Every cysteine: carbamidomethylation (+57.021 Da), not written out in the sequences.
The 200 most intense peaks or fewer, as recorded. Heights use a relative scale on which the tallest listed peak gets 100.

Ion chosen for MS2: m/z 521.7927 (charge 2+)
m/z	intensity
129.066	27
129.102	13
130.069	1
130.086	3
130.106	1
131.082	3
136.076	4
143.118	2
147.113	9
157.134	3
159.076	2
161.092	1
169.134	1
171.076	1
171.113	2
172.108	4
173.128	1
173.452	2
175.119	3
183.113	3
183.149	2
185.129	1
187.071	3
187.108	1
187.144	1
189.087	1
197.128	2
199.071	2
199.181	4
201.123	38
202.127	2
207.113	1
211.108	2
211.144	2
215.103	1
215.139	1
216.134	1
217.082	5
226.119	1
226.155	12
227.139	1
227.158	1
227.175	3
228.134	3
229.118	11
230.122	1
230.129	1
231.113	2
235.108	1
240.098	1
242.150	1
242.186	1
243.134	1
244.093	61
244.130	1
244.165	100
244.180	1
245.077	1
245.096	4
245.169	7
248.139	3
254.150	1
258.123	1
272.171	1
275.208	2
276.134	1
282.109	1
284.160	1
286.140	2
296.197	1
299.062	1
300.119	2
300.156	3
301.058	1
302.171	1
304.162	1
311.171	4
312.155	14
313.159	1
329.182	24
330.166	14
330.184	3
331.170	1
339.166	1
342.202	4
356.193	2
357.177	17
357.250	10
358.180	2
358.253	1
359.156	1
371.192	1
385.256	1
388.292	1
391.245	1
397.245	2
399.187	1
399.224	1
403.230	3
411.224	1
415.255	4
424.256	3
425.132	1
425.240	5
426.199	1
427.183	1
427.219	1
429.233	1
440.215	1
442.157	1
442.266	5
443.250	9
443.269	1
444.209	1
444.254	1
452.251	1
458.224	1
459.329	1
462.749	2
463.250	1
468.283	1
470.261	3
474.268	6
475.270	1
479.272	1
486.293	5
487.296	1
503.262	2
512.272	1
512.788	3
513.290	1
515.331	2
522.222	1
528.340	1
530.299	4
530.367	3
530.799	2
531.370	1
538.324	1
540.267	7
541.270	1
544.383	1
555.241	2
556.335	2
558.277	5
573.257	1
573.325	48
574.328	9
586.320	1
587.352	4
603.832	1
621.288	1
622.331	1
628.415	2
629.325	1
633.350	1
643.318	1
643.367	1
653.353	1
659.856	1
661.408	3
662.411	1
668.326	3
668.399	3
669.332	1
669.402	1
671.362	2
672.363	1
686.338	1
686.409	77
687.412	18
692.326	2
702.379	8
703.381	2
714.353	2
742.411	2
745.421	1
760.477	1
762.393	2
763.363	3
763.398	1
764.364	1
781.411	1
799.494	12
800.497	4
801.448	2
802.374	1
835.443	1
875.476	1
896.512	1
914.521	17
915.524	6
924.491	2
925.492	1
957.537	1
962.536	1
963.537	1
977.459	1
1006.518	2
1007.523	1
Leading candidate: GADILSEIPK
Certainty: 0.99
Runners-up: none
Theoretical neutral mass: 1041.5706 Da; Intensity explained: 75%; Cleavages seen: 8 of 9; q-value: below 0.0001; Source protein: Hydro-lyase (SMUL_0454, A0AA86AJ84); Position in protein: 71-80; Order taken from the database: G1-A2
Assigned peaks:
b2 129.066
y1-H2O 129.102
b2 13C 130.069
y1-NH3 130.086
y1-H2O 13C 130.106
y1 147.113
int AD-CO 159.076
int LS-CO 173.128
int LS-H2O 183.113
int IP-CO 183.149
int AD 187.071
int SE-CO 189.087
int SE-H2O 199.071
int IL-CO 199.181
int LS 201.123
int LS 13C 202.127
int IP 211.144
int EI-CO 215.139
int SE 217.082
y2-H2O 226.155
y2-NH3 227.139
y2-H2O 13C 227.158
int IL 227.175
int DI 229.118
int DI 13C 230.122
int EI 243.134
b3 244.093
y2 244.165
int ADI 300.156
int LSE-H2O 312.155
int LSE-H2O 13C 313.159
a4 329.182
int LSE 330.166
a4 13C 330.184
int LSE 13C 331.170
b4-H2O 339.166
int DIL 342.202
b4 357.177
y3 357.250
b4 13C 358.180
y3 13C 358.253
y7-H2O²⁺ 391.245
int SEIP 427.219
int DILS 429.233
a5 442.266
int ILSE 443.250
a5 13C 443.269
int ILSE 13C 444.254
b5-H2O 452.251
y4-H2O 468.283
b5 470.261
y4 486.293
y4 13C 487.296
parent-H2O²⁺ 512.788
parent-H2O²⁺ 13C 513.290
y5 573.325
y5 13C 574.328
b7-H2O 668.326
y6-H2O 668.399
b7-H2O 13C 669.332
y6-H2O 13C 669.402
b7 686.338
y6 686.409
y6 13C 687.412
b8-H2O 781.411
y7 799.494
y7 13C 800.497
y8-H2O 896.512
y8 914.521
y8 13C 915.524

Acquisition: The study covers Sulfurospirillum multivorans and Sulfurospirillum cavolei NBRC 109482. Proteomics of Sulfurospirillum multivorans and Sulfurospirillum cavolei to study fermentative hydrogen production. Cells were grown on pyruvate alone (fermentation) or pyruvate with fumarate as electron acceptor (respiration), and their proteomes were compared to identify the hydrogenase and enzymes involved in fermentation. Experimental condition: material: cells; extract: crude extract, short SDS gel cleanup. Digestion was done with trypsin. For these measurements the instrument was Orbitrap Fusion and fragmentation was done by HCD.